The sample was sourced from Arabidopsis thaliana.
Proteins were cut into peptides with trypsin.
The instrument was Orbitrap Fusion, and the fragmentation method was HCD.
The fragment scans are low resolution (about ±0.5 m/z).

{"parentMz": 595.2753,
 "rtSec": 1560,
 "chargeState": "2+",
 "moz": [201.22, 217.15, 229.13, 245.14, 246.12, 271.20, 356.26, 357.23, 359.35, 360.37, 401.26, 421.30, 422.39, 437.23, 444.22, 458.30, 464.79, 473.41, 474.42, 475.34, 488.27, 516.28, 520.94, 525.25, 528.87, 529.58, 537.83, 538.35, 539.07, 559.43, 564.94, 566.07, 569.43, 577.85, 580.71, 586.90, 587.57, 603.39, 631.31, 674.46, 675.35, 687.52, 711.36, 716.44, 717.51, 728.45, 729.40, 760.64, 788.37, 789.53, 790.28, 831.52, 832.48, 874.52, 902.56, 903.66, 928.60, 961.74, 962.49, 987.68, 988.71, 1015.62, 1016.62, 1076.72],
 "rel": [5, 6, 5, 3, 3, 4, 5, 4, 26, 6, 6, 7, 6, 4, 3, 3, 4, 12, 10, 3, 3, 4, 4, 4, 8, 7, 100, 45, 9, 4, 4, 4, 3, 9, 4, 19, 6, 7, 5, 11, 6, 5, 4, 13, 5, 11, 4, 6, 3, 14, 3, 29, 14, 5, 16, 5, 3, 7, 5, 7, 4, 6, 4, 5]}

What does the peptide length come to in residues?
Length: 10 residues.

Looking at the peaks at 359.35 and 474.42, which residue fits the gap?
The two peaks differ by 115.07; this matches aspartate (D), residue mass 115.03.

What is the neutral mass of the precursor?
1188.536 Da, obtained as 2 × (m/z − 1.00728).

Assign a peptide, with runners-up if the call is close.
DERDAEDAIR
Match confidence: very high
Next best: none found

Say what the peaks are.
{"a2": 217.15, "b2": 245.14, "y3": 359.35, "y3 13C": 360.37, "b3": 401.26, "y8++": 473.41, "y4": 474.42, "y4 13C": 475.34, "a4": 488.27, "b4": 516.28, "y9-H2O++": 528.87, "y9++": 537.83, "a5": 559.43, "b5-H2O": 569.43, "y5": 603.39, "y6": 674.46, "y6 13C": 675.35, "b6": 716.44, "b6 13C": 717.51, "y7": 789.53, "b7": 831.52, "b7 13C": 832.48, "a8": 874.52, "b8": 902.56, "b8 13C": 903.66, "y8-NH3": 928.60, "b9": 1015.62, "b9 13C": 1016.62}

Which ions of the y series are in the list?
y3, y4, y5, y6, y7, y8 and y9.